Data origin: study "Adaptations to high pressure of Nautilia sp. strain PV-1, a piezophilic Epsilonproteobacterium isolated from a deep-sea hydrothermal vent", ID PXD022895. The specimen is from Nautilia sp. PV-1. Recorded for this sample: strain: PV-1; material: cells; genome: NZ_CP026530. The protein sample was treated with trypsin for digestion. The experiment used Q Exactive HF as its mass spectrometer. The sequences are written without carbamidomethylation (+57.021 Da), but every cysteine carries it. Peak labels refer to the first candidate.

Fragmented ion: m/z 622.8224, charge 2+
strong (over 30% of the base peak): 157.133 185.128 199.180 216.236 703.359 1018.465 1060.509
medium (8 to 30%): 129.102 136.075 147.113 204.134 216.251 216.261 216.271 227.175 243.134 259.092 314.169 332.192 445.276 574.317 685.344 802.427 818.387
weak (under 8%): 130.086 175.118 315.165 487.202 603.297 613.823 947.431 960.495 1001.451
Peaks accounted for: 129.102 y1-18; 130.086 y1-17; 147.113 y1; 157.133 a2; 185.128 b2; 204.134 y2; 243.134 internal IE; 259.092 internal EE; 314.169 b3; 315.165 y3-17; 332.192 y3; 445.276 y4; 487.202 internal EEVE; 574.317 y5; 685.344 y6-18; 703.359 y6; 802.427 y7; 1060.509 y9
Potential peptides:
* AIEEVEEIQGK, 99%
Mods: none
Chemical formula: C53H89N13O21
Calculated mass: 1243.6296 Da
Error: +0.5 ppm
Intensity explained: 58%
Backbone bonds with an ion: 9 of 10
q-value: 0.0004
Protein match: Replicative DNA helicase (dnaB, B9LA24)
Protein positions: 123-133
Neutral mass: 1243.630 Da
Residues whose order the peaks leave open: A1-I2